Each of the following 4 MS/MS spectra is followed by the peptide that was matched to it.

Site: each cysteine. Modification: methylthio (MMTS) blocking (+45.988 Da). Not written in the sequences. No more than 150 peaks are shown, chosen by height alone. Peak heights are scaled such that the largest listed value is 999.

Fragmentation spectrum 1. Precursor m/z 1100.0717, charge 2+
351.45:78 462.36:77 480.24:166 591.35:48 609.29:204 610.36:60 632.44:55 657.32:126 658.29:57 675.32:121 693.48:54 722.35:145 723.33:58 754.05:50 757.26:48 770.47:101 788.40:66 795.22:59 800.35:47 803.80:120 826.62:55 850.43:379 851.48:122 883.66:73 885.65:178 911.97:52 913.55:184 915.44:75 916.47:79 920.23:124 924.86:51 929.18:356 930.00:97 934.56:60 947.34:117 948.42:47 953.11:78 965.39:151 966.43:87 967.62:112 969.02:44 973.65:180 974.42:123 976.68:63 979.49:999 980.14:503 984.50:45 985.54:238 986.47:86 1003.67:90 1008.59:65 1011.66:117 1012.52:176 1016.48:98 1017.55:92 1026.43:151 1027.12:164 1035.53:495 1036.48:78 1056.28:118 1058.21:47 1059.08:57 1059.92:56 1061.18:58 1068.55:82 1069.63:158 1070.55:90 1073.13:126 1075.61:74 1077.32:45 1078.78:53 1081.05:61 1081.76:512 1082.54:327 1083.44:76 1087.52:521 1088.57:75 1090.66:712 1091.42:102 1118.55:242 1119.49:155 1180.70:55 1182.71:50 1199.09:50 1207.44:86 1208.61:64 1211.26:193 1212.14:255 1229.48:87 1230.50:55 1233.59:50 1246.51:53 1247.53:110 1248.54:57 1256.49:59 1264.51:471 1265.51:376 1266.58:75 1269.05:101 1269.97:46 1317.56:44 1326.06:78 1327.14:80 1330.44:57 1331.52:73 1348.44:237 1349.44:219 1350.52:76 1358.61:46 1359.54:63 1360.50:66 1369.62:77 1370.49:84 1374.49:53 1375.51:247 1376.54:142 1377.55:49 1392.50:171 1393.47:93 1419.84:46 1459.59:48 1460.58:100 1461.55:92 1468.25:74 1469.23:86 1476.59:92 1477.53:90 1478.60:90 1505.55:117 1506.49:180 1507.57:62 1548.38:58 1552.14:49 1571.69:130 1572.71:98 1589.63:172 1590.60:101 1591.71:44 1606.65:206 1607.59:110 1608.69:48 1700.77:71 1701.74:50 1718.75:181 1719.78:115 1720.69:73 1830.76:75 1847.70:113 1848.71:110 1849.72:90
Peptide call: EVISYTLQGNKDKIEEGFK via the M+1 peak (99%)
Peaks accounted for: y4 480.24, y5 609.29, y5 M+1 610.36, b6-H2O 675.32, y6 722.35, y6 M+1 723.33, b7-H2O 788.40, y14^2 803.80, y7 850.43, y7 M+1 851.48, y15^2 885.65, b8-H2O 916.47, y16^2 929.18, b8 934.56, y8-H2O 947.34, y8 965.39, y8 M+1 966.43, y17^2 985.54, y18^2 1035.53, b10-H2O 1087.52, b10-H2O M+1 1088.57, precursor-H2O^2 1090.66, y10 1207.44, y10 M+1 1208.61, b11 1233.59, y11-H2O 1246.51, y11-NH3 1247.53, y11-NH3 M+1 1248.54, y11 1264.51, y11 M+1 1265.51, b12-H2O 1330.44, b12-NH3 1331.52, b12 1348.44, b12 M+1 1349.44, y12-H2O 1374.49, y12-NH3 1375.51, y12-NH3 M+1 1376.54, y12 1392.50, y12 M+1 1393.47, b13-NH3 1459.59, b13 1476.59, b13 M+1 1477.53, y13 1505.55, b14-H2O 1571.69, b14 1589.63, b14 M+1 1590.60, y14 1606.65, y14 M+1 1607.59, b15-H2O 1700.77, b15 1718.75, b15 M+1 1719.78, b16-NH3 1830.76, b16 1847.70, b16 M+1 1848.71

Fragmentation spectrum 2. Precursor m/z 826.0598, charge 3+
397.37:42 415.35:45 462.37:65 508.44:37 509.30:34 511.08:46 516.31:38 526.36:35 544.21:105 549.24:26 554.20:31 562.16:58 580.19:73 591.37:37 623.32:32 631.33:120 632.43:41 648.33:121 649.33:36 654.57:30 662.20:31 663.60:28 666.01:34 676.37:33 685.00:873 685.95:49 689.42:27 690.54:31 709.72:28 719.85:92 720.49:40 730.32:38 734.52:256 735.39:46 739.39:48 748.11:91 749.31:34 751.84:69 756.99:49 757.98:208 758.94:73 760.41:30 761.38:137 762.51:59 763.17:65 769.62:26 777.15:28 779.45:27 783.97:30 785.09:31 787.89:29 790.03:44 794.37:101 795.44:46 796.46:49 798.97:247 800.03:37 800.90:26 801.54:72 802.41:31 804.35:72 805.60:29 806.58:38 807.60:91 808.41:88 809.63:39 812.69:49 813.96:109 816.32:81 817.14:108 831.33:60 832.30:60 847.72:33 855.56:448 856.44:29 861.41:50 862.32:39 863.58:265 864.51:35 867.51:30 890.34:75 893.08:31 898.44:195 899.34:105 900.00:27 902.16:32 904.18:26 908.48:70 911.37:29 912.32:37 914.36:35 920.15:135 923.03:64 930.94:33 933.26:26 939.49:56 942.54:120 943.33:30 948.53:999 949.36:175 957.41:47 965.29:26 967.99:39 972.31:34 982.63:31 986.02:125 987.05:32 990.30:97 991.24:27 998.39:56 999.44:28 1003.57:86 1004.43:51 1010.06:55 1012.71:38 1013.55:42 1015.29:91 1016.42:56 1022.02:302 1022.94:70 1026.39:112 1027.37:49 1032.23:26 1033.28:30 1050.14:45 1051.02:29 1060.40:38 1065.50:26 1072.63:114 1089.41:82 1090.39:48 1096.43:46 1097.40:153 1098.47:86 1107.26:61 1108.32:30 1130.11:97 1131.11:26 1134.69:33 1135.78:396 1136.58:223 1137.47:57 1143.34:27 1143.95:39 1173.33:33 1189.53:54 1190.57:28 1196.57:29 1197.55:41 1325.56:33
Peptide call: ESDTFGELEVPADKYYGAQTVR via the M+1 peak (99%)
Peaks accounted for: b5 580.19, y6 631.33, y6 M+1 632.43, y12^2 685.00, y13^2 734.52, y7 794.37, y7 M+1 795.44, y14^2 798.97, y15^2 855.56, y16^2 920.15, b17-H2O^2 942.54, y17^2 948.53, y8 957.41, b9-H2O 990.30, b9-H2O M+1 991.24, y18^2 1022.02, y19^2 1072.63, b10-H2O 1089.41, b10-H2O M+1 1090.39, y20^2 1130.11

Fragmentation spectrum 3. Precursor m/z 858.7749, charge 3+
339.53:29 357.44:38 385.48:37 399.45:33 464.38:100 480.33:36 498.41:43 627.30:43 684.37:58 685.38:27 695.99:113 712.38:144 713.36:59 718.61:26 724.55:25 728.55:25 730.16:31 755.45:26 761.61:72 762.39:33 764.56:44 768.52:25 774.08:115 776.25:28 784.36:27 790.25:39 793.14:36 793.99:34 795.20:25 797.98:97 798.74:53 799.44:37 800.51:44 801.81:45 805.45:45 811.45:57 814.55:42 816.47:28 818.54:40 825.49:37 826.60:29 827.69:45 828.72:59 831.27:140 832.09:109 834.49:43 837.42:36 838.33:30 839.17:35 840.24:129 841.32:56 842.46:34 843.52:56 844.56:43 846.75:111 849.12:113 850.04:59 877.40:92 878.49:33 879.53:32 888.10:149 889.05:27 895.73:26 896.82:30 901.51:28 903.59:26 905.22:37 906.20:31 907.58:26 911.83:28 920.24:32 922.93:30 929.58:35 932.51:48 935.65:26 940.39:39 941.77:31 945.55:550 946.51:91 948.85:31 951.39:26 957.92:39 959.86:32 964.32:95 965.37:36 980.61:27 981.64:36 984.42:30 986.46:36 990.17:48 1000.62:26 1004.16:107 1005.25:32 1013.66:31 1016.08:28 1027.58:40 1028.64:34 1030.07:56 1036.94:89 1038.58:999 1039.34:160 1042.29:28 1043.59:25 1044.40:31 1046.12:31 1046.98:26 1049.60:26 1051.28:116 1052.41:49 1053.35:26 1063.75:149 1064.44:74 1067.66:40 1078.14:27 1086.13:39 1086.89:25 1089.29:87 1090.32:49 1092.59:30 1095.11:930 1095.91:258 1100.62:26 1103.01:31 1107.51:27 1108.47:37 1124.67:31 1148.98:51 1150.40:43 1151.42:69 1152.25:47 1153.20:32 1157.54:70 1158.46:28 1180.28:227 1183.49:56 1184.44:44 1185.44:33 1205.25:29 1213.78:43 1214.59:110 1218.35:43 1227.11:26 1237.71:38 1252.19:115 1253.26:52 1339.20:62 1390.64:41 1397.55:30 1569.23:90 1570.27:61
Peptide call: VDGILWDLDRPLESSCNLQLLK via the M+1 peak (99%)
Peaks accounted for: y12^2 695.99, y13^2 774.08, y14^2 831.27, b15-NH3^2 or b15-H2O^2 840.24, b15^2 849.12, y7 877.40, y7 M+1 878.49, y15^2 888.10, y16^2 945.55, y8 964.32, y8 M+1 965.37, b18^2 1036.94, y17^2 1038.58, y9 1051.28, y9 M+1 1052.41, y18^2 1095.11, y10 or y20^2 1180.28, b10 1183.49, b10 M+1 1184.44, b21^2 1214.59, y12 1390.64

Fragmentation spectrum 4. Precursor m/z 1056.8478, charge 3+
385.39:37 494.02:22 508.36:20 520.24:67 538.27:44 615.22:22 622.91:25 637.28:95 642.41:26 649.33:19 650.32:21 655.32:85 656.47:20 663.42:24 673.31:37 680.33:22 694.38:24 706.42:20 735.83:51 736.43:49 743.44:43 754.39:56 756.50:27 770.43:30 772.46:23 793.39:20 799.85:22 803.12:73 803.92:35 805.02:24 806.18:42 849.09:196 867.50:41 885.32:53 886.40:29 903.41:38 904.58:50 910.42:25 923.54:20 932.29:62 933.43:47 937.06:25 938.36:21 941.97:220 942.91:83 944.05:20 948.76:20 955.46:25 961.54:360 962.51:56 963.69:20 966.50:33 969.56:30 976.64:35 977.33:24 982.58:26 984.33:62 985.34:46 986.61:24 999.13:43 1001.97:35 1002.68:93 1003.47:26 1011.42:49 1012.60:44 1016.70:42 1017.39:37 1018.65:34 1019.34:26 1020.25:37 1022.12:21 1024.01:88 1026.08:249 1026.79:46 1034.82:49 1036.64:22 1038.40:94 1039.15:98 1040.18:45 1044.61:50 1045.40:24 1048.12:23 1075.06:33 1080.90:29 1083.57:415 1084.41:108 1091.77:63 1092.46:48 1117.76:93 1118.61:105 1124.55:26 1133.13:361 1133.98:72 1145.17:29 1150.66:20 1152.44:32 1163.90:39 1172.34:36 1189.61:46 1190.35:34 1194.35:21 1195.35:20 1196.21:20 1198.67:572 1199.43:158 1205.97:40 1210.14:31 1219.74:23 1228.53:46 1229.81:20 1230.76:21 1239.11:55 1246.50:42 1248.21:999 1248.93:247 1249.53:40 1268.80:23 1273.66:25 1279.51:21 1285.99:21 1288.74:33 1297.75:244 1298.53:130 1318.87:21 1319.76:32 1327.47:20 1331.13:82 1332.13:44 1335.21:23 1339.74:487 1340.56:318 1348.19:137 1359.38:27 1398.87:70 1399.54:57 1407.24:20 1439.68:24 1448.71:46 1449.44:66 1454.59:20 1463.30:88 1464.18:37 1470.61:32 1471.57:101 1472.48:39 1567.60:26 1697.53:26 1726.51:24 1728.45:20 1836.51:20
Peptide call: EIETTVVMVDEPQPEPEPQPMKYDLPR via the M+1 peak (99%)
Peaks accounted for: y3 385.39, b6-H2O 655.32, b6-H2O M+1 656.47, y5 663.42, b7 772.46, y14^2 849.09, y16^2 961.54, b9 1002.68, y17^2 1026.08, y18^2 1083.57, b10 1117.76, y19^2 1133.13, y20^2 1198.67, y21^2 1248.21, y22^2 1297.75, y23^2 1348.19, y25^2 1463.30

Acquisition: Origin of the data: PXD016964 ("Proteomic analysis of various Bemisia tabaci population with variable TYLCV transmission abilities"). The sample originates from Bemisia tabaci. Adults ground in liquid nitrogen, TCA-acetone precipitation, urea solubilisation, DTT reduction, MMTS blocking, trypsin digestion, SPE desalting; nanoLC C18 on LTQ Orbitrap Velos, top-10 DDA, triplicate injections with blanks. Sample conditions: material: whole adult insects; medium: cotton seedlings. Proteolysis: trypsin. Run on LTQ Orbitrap Velos. Low-resolution MS/MS; allow 0.5 m/z on fragment masses.